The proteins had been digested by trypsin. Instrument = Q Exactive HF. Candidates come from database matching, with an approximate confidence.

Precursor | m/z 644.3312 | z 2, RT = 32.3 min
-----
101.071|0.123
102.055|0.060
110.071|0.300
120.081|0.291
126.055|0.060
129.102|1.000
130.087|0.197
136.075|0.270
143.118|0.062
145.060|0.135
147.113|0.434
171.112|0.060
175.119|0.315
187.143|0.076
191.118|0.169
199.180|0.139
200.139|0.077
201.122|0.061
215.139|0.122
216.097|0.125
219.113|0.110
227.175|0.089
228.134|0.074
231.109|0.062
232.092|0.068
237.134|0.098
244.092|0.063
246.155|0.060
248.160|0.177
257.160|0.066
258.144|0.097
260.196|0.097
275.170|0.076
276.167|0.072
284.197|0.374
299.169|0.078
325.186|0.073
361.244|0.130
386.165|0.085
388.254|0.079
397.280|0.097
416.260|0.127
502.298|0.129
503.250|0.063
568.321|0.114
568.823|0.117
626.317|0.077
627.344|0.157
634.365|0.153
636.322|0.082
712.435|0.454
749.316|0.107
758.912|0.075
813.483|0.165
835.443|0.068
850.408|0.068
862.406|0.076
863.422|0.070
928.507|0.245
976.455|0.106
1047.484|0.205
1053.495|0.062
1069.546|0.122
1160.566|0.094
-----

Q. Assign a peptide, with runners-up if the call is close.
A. SGSQDTPINLQK
Estimated confidence: 99%
Also possible: n/a

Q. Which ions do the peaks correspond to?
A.
- 101.07: immonium Q
- 129.10: y1-18
- 130.09: y1-17
- 145.06: b2
- 147.11: y1
- 232.09: b3
- 257.16: y2-18
- 258.14: y2-17
- 275.17: y2
- 325.19: PIN internal
- 388.25: y3
- 502.30: y4
- 712.44: y6
- 813.48: y7
- 928.51: y8

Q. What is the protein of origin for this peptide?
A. Peptidase S1 domain-containing protein (100122983, A0A7M6UMD5), residues 169 to 180.